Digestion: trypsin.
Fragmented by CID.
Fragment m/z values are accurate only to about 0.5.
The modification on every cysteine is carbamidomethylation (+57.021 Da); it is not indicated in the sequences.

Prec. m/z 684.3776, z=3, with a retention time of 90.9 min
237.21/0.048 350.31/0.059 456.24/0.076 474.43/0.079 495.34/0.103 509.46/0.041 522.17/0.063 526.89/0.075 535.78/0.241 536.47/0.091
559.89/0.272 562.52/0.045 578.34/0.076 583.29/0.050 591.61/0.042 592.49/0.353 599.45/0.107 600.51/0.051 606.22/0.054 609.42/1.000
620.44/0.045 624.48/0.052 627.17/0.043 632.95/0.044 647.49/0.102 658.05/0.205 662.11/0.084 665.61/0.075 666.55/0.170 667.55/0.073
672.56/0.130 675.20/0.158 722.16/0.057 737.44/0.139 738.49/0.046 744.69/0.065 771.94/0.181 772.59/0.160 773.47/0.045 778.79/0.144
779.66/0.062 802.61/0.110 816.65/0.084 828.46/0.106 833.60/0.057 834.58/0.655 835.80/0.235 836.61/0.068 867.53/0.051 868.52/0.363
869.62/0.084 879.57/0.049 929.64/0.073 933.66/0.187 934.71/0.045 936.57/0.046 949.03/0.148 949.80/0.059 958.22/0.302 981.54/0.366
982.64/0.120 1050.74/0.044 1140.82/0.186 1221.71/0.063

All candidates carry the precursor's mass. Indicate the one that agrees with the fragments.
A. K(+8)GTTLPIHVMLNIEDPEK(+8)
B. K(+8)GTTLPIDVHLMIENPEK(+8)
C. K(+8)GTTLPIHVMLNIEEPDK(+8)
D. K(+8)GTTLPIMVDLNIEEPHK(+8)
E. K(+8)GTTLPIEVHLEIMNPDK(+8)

Best fit: B
Matched b and y ions: 12 for A, 21 for B, 11 for C, 10 for D and 10 for E.

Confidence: 99%
Peaks accounted for:
609.42	y10++
834.58	b8
981.54	y8
868.52	y7
592.49	b11++
958.22	y17++
559.89	y9++
535.78	b10++
658.05	b12++ or y11-H2O++
933.66	b9
771.94	y13++
949.03	b17++ or y17-H2O++
737.44	y6
982.64	y8 13C
828.46	y14++
495.34	y4
869.62	y7 13C
526.89	b10-H2O++
929.64	y16++
624.48	y5
738.49	y6 13C
934.71	b9 13C
509.46	b5